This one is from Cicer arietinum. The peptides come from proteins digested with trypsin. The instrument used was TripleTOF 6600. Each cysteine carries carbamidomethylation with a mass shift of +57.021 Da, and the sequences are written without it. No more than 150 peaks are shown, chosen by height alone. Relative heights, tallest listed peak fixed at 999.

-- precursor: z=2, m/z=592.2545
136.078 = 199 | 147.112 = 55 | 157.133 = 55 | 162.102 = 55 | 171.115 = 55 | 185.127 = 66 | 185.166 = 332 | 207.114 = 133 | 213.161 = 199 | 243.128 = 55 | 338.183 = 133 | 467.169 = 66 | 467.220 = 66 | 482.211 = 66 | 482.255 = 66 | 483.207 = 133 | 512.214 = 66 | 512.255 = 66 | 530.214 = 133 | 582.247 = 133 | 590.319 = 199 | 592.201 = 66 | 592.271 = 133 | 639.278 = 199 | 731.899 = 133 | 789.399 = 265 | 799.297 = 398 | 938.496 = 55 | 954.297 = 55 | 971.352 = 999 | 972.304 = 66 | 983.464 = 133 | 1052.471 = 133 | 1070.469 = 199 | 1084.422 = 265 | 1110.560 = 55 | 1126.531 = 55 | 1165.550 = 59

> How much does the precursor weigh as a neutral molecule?
Neutral mass = 2 × (m/z − 1.00728) = 1182.494 Da.

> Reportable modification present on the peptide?
No, nothing to report.

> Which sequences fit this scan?
VIGDCGDEYR
Probability: 0.99
Close rivals: nothing close

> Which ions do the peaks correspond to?
* 338.183 = y2
* 467.220 = y3
* 582.247 = y4
* 639.278 = y5
* 799.297 = y6
* 971.352 = y8
* 1084.422 = y9
* 213.161 = b2
* 185.166 = a2
* 136.078 = immonium Y